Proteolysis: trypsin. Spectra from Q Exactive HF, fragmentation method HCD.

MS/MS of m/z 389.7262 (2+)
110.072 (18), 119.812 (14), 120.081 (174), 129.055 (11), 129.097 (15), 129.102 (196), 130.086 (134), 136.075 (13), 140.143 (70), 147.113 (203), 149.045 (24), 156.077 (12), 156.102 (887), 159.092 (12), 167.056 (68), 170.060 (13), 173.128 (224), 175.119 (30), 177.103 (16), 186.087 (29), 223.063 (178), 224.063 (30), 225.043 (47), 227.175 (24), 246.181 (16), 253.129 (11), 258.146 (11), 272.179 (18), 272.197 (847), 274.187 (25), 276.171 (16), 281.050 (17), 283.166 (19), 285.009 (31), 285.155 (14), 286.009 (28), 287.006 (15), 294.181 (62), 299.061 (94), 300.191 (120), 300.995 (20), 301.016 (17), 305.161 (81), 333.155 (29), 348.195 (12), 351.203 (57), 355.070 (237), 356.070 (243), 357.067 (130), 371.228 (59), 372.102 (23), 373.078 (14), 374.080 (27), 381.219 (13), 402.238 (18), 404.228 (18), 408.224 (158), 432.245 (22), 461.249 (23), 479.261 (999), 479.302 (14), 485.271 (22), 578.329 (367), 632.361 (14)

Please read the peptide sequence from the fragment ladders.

Precursor m/z 389.7262, charge 2+, neutral mass 777.438 Da.

Here is the y series, read from the C-terminus and starting from water plus a proton (19.018):
y1 147.113: +128.095 = K
y2 294.181: +147.068 = F
y3 351.203: +57.022 = G
y4 408.224: +57.021 = G
y5 479.261: +71.037 = A
y6 578.329: +99.068 = V
Last y ion to whole peptide (MH+): 200.12 = a gap that may be L/I + S, or T + V (this step gives no order)

b-ion ladder, read starting at the N-terminus, from a single proton (1.007):
b 300.191: +299.184 = an unread stretch
b 371.228: +71.037 = A
b 485.271: +114.043 = a mass that would fit N, or G + G
Gap between the last b ion and the whole peptide (MH+, less water): 275.16 = a gap that may be F + K (this step gives no order)

These steps get as far as (200.12 Da)VAGGFK, leaving the gaps open.

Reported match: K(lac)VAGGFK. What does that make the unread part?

200.12: K(lac), 200.116 by calculation
Peptide mass: 777.438 Da (calculated).

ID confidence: high
Peaks accounted for: {"120.08": "imm(F)", "129.10": "y1-H2O", "130.09": "y1-NH3", "147.11": "y1", "173.13": "a1", "186.09": "internal-AGG", "272.20": "a2", "276.17": "y2-H2O", "283.17": "b2-NH3", "285.16": "internal-VAGG", "294.18": "y2", "300.19": "b2", "333.16": "internal-AGGF", "351.20": "y3", "371.23": "b3", "408.22": "y4", "479.26": "y5", "485.27": "b5", "578.33": "y6"}